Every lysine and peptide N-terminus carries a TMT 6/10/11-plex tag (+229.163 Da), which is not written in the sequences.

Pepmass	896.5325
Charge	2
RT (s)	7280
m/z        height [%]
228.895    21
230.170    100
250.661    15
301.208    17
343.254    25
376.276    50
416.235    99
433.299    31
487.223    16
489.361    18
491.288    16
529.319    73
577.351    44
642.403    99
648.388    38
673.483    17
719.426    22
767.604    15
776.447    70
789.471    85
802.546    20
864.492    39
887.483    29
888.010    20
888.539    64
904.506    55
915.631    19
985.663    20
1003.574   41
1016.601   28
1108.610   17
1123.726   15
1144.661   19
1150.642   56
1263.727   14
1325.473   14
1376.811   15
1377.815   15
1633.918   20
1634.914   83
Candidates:
#1 ADLLFVQGAAGSGK (90%)
Calculated monoisotopic mass: 1791.0296 Da; Error: +11.6 ppm; Matched intensity: 73%; Residues whose order the peaks leave open: G11-S12
Fragment ions:
intact tag: 230.17
b1: 301.21
y1: 376.28
b2: 416.24
y2: 433.30
b3: 529.32
y4: 577.35
b4: 642.40
y5: 648.39
y6: 719.43
y7: 776.45
b5: 789.47
y8-17: 887.48
precursor-17^2+: 888.01
b6: 888.54
y8: 904.51
y9: 1003.57
b7: 1016.60
b9: 1144.66
y10: 1150.64
y11: 1263.73
y12: 1376.81
y12 13C: 1377.82

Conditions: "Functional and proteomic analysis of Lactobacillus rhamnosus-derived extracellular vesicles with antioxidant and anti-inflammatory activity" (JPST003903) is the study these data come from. Biological source: Lacticaseibacillus rhamnosus. Sample conditions: strain: BS-Pro-8 (KCTC 15876BP); material: bacterial vesicles (extracellular vesicles and cell-derived vesicles, pooled); method: TMT 6-plex, nano-LC C18, Orbitrap Exploris 480; tmt channels: extracellular vesicles and cell-derived vesicles. Peptides were produced with trypsin as the protease. Fragmentation by HCD.